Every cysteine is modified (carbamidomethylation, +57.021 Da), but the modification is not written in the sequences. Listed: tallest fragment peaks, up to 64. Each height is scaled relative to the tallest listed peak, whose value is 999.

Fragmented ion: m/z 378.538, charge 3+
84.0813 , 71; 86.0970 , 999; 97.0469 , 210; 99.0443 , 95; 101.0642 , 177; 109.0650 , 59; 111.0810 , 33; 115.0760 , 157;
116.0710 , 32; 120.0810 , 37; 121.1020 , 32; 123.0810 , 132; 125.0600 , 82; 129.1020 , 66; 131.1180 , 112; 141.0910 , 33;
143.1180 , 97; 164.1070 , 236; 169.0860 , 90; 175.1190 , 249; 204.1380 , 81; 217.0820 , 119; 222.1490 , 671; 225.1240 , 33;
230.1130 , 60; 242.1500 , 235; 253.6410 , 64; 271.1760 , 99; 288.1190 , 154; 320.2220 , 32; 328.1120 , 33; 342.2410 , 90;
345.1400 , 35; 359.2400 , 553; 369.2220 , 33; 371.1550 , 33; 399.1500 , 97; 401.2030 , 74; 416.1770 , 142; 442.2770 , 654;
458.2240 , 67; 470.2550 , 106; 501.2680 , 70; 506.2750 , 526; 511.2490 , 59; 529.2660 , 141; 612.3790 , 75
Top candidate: IQTDAVM(+15.99)ALR (0.50); or LQTDAVM(+15.99)ALR (0.50)
Interpreted peaks for the leading candidate: 175.1190 [y1]; 359.2400 [y3]; 506.2750 [y4]; 253.6410 [y4^2]; 242.1500 [b2]; 458.2240 [b4]; 529.2660 [b5]; 271.1760 [y2-NH3]; 442.2770 [y4-CH4SO]; 612.3790 [y6-CH4SO]; 225.1240 [b2-NH3]; 511.2490 [b5-H2O]; 501.2680 [a5]; 217.0820 [int TD]; 230.1130 [int QT]; 288.1190 [int TDA]; 345.1400 [int QTD]; 416.1770 [int QTDA]; 86.0970 [imm L/I]

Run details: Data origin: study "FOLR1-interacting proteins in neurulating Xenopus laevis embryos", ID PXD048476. This one is from Xenopus laevis. The study asks how folate receptor 1 (FOLR1) acts during neural tube formation beyond its role in folate transport. FOLR1 was immunoprecipitated from lysates of neurulating Xenopus laevis embryos, and the co-precipitated proteins were identified by LC-MS/MS. Control immunoprecipitations used anti-GFP antibody or normal rabbit IgG. Protease: trypsin. Mass spectrometer: Q Exactive.